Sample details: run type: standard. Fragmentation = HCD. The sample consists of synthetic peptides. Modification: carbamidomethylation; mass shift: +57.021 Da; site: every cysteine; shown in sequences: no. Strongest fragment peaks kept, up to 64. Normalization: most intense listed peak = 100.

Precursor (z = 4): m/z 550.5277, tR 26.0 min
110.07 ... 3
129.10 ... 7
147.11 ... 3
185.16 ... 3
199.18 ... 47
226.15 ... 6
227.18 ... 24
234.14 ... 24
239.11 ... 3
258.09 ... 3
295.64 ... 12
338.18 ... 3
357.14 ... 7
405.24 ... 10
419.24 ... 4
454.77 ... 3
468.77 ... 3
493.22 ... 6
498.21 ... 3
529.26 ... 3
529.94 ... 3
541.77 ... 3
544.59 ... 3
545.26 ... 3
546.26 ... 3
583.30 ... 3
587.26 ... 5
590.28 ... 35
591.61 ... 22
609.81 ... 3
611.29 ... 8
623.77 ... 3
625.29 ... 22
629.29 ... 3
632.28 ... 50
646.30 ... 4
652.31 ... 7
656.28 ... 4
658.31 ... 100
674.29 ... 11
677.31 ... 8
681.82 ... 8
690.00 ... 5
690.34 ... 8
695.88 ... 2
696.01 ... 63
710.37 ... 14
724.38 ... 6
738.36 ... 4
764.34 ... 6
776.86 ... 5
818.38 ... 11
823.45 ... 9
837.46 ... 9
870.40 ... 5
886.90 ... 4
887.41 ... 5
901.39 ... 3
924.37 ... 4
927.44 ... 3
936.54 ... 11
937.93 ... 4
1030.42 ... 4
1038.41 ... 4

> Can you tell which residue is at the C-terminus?
Lysine (K).

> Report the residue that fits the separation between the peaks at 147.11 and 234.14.
The gap amounts to 87.03; the matching residue is serine (S) at residue mass 87.03.

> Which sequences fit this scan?
ILVTHCLVPKNCSSPSGDSK
Est. probability: 99%
Next best: nothing close

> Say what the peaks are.
147.11 y1
234.14 y2
493.22 y5
590.28 y6
295.64 y6²⁺
677.31 y7
764.34 y8
924.37 y9
1038.41 y10
632.28 y12²⁺
681.82 y13²⁺
738.36 y14²⁺
818.38 y15²⁺
886.90 y16²⁺
591.61 y16³⁺
625.29 y17³⁺
658.31 y18³⁺
696.01 y19³⁺
227.18 b2
724.38 b6
837.46 b7
419.24 b7²⁺
936.54 b8
468.77 b8²⁺
129.10 y1-H2O
623.77 y12-NH3²⁺
199.18 a2
226.15 PK internal
239.11 TH internal
338.18 VTH internal
357.14 PSGD internal
498.21 VTHC internal
587.26 PKNCS internal
674.29 PKNCSS internal
110.07 imm H
887.41 y16²⁺+i

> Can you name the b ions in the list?
b2, b6, b7 and b8.

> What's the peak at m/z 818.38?
The signal at m/z 818.38 corresponds to y15²⁺, namely the last 15 residues (CLVPKNCSSPSGDSK), charge 2+.

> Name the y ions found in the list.
y1, y2, y5, y6, y7, y8, y9, y10, y12, y13, y14, y15, y16, y17, y18 and y19.

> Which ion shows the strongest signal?
The ion y18³⁺ gives the peak at m/z 658.31; it corresponds to the last 18 residues (VTHCLVPKNCSSPSGDSK), charge 3+.